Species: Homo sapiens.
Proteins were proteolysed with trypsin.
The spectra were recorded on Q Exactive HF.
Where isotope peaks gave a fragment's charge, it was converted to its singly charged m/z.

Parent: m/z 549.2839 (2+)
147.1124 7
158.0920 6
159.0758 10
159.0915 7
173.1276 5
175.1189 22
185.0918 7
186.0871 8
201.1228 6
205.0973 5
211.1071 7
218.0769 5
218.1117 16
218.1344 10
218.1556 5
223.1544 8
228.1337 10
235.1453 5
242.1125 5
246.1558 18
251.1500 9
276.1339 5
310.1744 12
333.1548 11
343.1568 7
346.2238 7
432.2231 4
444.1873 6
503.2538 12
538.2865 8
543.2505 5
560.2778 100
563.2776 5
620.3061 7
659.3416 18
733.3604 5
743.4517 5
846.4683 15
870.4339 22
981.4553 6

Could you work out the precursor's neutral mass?
1096.553 Da, calculated as (m/z − 1.00728) × 2.

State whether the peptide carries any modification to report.
None.

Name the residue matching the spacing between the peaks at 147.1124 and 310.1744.
Subtraction gives 163.0620, which matches the residue mass of tyrosine (Y) (163.0633).

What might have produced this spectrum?
VQGFQVEYK (firm)

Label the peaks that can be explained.
m/z 147.1124: y1
m/z 158.0920: int(QG-28)
m/z 186.0871: int(QG)
m/z 205.0973: int(GF)
m/z 211.1071: b2-17
m/z 228.1337: b2
m/z 276.1339: int(FQ)
m/z 310.1744: y2
m/z 333.1548: int(QGF)
m/z 432.2231: b4
m/z 538.2865: y4
m/z 543.2505: b5-17
m/z 560.2778: b5
m/z 870.4339: y7

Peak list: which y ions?
y1, y2, y4 and y7.